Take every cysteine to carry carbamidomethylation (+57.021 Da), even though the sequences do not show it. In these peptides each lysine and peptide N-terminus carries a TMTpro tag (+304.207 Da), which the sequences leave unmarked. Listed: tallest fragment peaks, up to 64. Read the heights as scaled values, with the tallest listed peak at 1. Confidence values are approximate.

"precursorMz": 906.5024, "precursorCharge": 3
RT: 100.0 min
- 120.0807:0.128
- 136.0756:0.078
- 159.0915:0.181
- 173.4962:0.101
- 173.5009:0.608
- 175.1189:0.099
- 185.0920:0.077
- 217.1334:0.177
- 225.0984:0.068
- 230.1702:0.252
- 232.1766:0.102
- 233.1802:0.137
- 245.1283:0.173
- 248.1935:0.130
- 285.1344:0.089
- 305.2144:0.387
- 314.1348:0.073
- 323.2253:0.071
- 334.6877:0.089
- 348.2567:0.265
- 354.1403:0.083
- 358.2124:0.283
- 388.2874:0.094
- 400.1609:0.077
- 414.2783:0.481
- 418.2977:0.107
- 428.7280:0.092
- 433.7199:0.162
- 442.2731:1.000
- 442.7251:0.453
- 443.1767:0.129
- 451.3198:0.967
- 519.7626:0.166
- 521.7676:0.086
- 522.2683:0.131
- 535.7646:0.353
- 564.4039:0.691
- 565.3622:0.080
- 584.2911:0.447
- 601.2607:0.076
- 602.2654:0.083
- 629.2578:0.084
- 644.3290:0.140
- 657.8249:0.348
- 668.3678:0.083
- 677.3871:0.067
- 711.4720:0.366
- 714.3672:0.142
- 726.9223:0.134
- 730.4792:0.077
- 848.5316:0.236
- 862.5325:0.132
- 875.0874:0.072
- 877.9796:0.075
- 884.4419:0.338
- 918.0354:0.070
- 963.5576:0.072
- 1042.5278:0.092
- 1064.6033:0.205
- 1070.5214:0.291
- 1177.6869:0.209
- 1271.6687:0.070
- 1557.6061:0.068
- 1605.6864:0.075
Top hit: HPESEWPFLIITDHFLK (confident)
Modifications: only the fixed ones; Precursor error: -0.7 ppm; Share of listed intensity explained: 70%; Bonds covered: 14 of 16; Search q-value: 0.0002; Protein: Ataxin-10 (Atxn10, Q9ER24); Position in protein: 210-226; Order not fixed by the main ion series: P2-E3, S4-E5
Peak identities: 120.0807 = Imm-F | 159.0915 = Imm-W | 217.1334 = internal PF-CO | 245.1283 = internal PF | 285.1344 = internal HF | 305.2144 = whole tag | 314.1348 = internal PES | 334.6877 = b3++ | 354.1403 = internal TDH | 358.2124 = internal PFL | 400.1609 = internal DHF | 414.2783 = a1 | 433.7199 = b5-H2O++ | 442.2731 = b1 | 442.7251 = b5++ | 443.1767 = internal PESE | 451.3198 = y1 | 535.7646 = b6++ | 564.4039 = y2 | 584.2911 = b7++ | 629.2578 = internal PESEW | 657.8249 = b8++ | 668.3678 = b3 | 711.4720 = y3 | 714.3672 = b9++ | 848.5316 = y4 | 877.9796 = b12++ | 884.4419 = b5 | 963.5576 = y5 | 1042.5278 = a6 | 1064.6033 = y6 | 1070.5214 = b6 | 1177.6869 = y7

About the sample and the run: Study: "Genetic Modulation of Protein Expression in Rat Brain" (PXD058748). The sample was obtained from Rattus norvegicus. Sample conditions: material: whole brain. The sample was digested using trypsin. The measurements used Orbitrap Fusion as the mass spectrometer and HCD for fragmentation.